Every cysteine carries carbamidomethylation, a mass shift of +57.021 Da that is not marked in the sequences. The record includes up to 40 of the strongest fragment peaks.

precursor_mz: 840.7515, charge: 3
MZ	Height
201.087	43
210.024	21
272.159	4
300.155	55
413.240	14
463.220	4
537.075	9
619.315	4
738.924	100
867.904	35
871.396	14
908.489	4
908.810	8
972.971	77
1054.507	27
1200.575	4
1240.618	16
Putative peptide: AEVIYPISFGGSVETVHDASGTQR
Probability: 90%
Theoretical neutral mass: 2519.2292 Da | Precursor mass error: +1.4 ppm | Backbone bonds with an ion: 7 of 23 | Precursor neutral mass: 2519.233 Da | Residues whose order the peaks leave open: A1-E2, P6-I7, S8-V16, H17-D18, A19-R24
Assignments:
- b2, 201.087
- a3, 272.159
- b3, 300.155
- b4, 413.240
- y6, 619.315
- y17²⁺, 867.904
- y8, 871.396
- y19²⁺, 972.971
- y20²⁺, 1054.507

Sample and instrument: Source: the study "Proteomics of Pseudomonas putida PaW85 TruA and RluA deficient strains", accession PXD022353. Sampled organism(s): Pseudomonas putida KT2440. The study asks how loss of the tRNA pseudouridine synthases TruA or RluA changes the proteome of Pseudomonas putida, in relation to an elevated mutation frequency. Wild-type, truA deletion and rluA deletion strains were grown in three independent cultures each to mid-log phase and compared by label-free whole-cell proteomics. Cleaved with trypsin. Instrument: LTQ Orbitrap XL.